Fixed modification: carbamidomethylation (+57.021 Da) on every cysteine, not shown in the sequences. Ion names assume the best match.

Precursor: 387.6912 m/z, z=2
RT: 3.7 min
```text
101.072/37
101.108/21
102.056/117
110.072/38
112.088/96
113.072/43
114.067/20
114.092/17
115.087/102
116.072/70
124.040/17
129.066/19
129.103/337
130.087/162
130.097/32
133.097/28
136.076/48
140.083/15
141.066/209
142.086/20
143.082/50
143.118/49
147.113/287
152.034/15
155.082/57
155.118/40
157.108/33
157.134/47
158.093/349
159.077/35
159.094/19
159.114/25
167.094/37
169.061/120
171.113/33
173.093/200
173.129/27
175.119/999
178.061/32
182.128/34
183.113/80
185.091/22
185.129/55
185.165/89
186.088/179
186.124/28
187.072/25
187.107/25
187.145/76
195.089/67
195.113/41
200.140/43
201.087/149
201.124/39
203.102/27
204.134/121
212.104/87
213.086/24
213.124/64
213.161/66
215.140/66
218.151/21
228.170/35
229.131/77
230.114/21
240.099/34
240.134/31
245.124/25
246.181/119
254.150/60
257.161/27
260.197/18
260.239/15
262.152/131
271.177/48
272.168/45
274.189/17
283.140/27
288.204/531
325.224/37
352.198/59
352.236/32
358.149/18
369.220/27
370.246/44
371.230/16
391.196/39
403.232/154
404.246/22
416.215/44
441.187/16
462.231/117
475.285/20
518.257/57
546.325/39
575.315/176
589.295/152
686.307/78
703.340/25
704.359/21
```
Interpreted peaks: y(1) 175.119; y(2) 288.204; y(3) 403.232; y(4) 518.257; y(5) 589.295; y(6) 703.340; b(2) 186.088; y(1)-H2O 157.108; y(2)-NH3 271.177; y(6)-NH3 686.307; b(2)-NH3 169.061; b(3)-NH3 240.099; a(2) 158.093; a(3) 229.131; imm. R-NH3 112.088; a(2) 13C 159.094
Likeliest peptide: ANADDLR
Estimated confidence: firm
Mods: none
Elemental formula: C30H51N11O13
Monoisotopic mass: 773.3668 Da
Precursor mass error: +1.4 ppm
Matched intensity: 38%
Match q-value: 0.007
Order not fixed by the main ion series: none

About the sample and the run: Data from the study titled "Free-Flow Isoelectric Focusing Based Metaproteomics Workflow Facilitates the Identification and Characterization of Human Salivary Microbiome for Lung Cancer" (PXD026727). Proteins were cut into peptides with trypsin. The fragmentation method was HCD, and the measurements were made on Q Exactive Plus.